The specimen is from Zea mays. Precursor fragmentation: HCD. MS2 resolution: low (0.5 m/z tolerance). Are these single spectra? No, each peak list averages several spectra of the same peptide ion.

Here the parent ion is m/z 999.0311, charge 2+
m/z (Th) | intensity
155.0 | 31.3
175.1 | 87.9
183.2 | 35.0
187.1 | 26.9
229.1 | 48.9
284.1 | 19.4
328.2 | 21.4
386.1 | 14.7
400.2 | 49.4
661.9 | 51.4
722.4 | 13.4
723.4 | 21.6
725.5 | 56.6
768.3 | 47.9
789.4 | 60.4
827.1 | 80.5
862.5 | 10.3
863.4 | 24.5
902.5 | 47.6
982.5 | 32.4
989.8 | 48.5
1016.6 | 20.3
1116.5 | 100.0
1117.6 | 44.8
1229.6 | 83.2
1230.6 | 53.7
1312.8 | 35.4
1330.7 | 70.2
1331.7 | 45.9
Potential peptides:
  VDISDHTITLLLTGDIDR	0.90
Calculated mass: 1996.0477 Da | Explained intensity: 63% | Cleavages seen: 8 of 17
Fragment annotation: 175.1 is y1; 187.1 is a2; 328.2 is b3; 386.1 is y3-NH3; 768.3 is b7; 789.4 is y7; 863.4 is b8-H2O; 902.5 is y8; 982.5 is b9; 989.8 is precursor-H2O 2+; 1116.5 is y10; 1117.6 is y10 iso1; 1229.6 is y11; 1230.6 is y11 iso1; 1330.7 is y12; 1331.7 is y12 iso1